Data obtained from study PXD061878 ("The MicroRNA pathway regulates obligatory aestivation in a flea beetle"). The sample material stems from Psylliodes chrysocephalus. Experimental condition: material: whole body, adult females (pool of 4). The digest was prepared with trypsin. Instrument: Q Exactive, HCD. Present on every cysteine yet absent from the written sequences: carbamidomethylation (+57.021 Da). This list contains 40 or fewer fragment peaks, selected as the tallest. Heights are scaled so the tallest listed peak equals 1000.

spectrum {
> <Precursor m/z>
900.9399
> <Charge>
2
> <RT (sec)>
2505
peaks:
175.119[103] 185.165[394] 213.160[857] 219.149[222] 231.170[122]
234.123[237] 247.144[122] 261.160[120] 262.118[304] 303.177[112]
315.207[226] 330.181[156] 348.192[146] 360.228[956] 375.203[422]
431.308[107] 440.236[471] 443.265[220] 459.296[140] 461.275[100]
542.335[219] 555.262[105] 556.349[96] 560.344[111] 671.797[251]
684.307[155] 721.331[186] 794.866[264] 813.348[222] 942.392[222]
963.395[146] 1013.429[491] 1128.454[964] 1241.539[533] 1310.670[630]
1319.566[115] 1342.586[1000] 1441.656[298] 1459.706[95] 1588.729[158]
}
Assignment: VLFVTIDAEEEDHQR
ID confidence: 99%
Chemical formula: C78H121N21O28 | Monoisotopic mass: 1799.8690 Da | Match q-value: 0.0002 | Observed mass: 1799.865 Da | Order not shown by the fragments: V1-L2
Peak labels:
175.119  y(1)
303.177  y(2)
440.236  y(3)
555.262  y(4)
684.307  y(5)
813.348  y(6)
942.392  y(7)
1013.429  y(8)
1128.454  y(9)
1241.539  y(10)
1342.586  y(11)
671.797  y(11)++
1441.656  y(12)
721.331  y(12)++
1588.729  y(13)
794.866  y(13)++
213.160  b(2)
360.228  b(3)
459.296  b(4)
560.344  b(5)
542.335  b(5)-H2O
185.165  a(2)
219.149  internal FV-CO
247.144  internal FV
261.160  internal LF
330.181  internal FVT-H2O
348.192  internal FVT
461.275  internal LFVT